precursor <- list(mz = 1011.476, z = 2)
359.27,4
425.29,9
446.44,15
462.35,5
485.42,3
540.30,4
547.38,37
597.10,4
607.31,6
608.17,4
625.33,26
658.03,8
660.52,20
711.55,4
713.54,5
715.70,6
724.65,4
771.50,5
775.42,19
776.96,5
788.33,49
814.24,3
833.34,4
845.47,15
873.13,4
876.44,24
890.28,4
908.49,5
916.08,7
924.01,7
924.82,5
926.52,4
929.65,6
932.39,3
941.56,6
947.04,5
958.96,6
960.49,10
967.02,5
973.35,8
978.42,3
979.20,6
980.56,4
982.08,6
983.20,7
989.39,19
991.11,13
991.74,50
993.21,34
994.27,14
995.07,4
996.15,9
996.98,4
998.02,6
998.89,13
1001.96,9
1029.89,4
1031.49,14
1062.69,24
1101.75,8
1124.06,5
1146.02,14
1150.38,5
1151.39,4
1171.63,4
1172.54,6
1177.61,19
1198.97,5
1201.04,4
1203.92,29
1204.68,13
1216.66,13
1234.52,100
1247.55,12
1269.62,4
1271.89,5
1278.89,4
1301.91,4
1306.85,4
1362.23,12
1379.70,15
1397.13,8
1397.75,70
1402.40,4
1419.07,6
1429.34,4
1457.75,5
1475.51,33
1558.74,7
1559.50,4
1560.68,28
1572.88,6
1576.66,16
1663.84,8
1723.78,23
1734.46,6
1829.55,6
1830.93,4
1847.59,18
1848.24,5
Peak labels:
  359.27 y3
  446.44 y4
  462.35 b4
  547.38 y5
  607.31 b5-18
  625.33 b5
  660.52 y6
  771.50 b6-17
  775.42 y7
  788.33 b6
  845.47 b7
  876.44 y8
  926.52 y16^2
  932.39 a8
  960.49 b8
  983.20 y17^2
  991.74 y9
  1031.49 b9
  1062.69 y10
  1177.61 y11
  1216.66 y12-18
  1234.52 y12
  1247.55 b11
  1379.70 y13-18
  1397.75 y13
  1457.75 b13-18
  1475.51 b13
  1558.74 b14-18
  1560.68 y14
  1576.66 b14
  1663.84 b15
  1723.78 y15
  1830.93 b17-17
Best candidate: GIQYYYGDADTDITSALR (confidence 0.99)
PTMs: none | Chemical formula: C89H132N22O32 | Calculated monoisotopic mass: 2020.9378 Da | Order not fixed by the main ion series: A16-R18

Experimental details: The study covers Bathymodiolus thermophilus and Bathymodiolus azoricus. Conditions of this sample: material: gill tissue. The protease here was trypsin. Low-resolution MS/MS; allow 0.5 m/z on fragment masses.